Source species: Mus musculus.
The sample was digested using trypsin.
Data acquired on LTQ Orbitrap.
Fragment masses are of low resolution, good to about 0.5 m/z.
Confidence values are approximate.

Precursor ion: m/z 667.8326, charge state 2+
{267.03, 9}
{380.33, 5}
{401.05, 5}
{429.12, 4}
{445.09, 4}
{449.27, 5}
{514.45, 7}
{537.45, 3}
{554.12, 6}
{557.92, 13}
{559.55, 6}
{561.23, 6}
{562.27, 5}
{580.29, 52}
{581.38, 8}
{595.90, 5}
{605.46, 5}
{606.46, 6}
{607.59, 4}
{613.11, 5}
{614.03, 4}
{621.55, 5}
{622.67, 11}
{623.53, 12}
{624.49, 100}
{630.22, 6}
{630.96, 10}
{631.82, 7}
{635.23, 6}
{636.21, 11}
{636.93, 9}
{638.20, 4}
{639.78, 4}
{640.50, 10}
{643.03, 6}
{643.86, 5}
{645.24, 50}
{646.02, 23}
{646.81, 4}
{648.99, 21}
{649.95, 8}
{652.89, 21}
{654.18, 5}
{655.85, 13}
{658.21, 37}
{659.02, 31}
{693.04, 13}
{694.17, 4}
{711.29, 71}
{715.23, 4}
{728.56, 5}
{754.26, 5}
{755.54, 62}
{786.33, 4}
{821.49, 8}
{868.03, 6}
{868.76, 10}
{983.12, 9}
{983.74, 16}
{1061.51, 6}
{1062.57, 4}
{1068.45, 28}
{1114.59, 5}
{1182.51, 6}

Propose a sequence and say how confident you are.
1. GYMDLMPFINK(+6)	firm, 99%

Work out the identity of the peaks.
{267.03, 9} y2
{380.33, 5} y3
{401.05, 5} ?
{429.12, 4} ?
{445.09, 4} ?
{449.27, 5} b4-H2O
{514.45, 7} ?
{537.45, 3} ?
{554.12, 6} ?
{557.92, 13} y9²⁺
{559.55, 6} ?
{561.23, 6} ?
{562.27, 5} ?
{580.29, 52} b5
{581.38, 8} b5 M+1
{595.90, 5} ?
{605.46, 5} ?
{606.46, 6} y5-H2O
{607.59, 4} ?
{613.11, 5} ?
{614.03, 4} ?
{621.55, 5} ?
{622.67, 11} ?
{623.53, 12} ?
{624.49, 100} y5
{630.22, 6} ?
{630.96, 10} ?
{631.82, 7} ?
{635.23, 6} ?
{636.21, 11} ?
{636.93, 9} ?
{638.20, 4} ?
{639.78, 4} ?
{640.50, 10} ?
{643.03, 6} ?
{643.86, 5} ?
{645.24, 50} ?
{646.02, 23} ?
{646.81, 4} ?
{648.99, 21} ?
{649.95, 8} ?
{652.89, 21} ?
{654.18, 5} ?
{655.85, 13} ?
{658.21, 37} ?
{659.02, 31} ?
{693.04, 13} ?
{694.17, 4} ?
{711.29, 71} b6
{715.23, 4} ?
{728.56, 5} ?
{754.26, 5} ?
{755.54, 62} y6
{786.33, 4} ?
{821.49, 8} ?
{868.03, 6} ?
{868.76, 10} y7
{983.12, 9} ?
{983.74, 16} y8
{1061.51, 6} ?
{1062.57, 4} ?
{1068.45, 28} b9
{1114.59, 5} y9
{1182.51, 6} b10

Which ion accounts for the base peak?
For m/z 624.49, the assignment is y5: the last 5 residues (PFINK), charge 1+.

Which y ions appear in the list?
y2, y3, y5, y6, y7, y8 and y9.

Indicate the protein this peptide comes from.
Thioredoxin-like protein 1 (Txnl1, Q8CDN6), residues 122 to 132.